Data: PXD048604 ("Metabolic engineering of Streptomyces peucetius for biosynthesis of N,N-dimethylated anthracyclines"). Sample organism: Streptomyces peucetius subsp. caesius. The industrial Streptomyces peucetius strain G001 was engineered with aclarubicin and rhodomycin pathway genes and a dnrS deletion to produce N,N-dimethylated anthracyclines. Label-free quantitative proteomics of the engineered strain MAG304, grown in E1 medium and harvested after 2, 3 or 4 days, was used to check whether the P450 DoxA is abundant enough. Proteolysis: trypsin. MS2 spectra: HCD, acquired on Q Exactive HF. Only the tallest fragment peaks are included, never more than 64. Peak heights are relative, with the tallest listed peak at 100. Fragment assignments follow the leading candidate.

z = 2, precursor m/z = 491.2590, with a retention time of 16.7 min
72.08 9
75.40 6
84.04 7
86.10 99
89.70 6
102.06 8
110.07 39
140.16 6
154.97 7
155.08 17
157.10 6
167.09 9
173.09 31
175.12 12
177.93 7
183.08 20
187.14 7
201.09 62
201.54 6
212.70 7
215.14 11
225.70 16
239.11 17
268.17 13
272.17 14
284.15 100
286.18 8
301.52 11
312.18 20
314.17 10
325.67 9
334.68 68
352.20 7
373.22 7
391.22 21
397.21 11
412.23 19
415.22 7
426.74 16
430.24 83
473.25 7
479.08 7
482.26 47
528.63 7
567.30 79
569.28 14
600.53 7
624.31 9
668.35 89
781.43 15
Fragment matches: 284.15 = y5++, 86.10 = L/I immonium, 668.35 = y6, 430.24 = y4, 567.30 = y5, 334.68 = y6++, 201.09 = b2, 482.26 = prec-H2O++, 110.07 = H immonium, 173.09 = a2, 391.22 = y7++, 183.08 = b2-H2O, 412.23 = y4-H2O, 239.11 = int(TH), 426.74 = y8++, 781.43 = y7, 272.17 = y2, 175.12 = y1, 215.14 = int(IT), 397.21 = b4-H2O, 314.17 = b3, 325.67 = y6-H2O++, 102.06 = a1, 286.18 = a3, 373.22 = y3, 84.04 = E-H2O immonium, 187.14 = int(IT-CO), 352.20 = int(ITH), 415.22 = b4
Leading candidate: EAITHGTPR (99%)
PTMs: none | Molecular formula: C41H68N14O14 | Mass error: -0.5 ppm | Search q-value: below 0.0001 | Neutral mass: 980.503 Da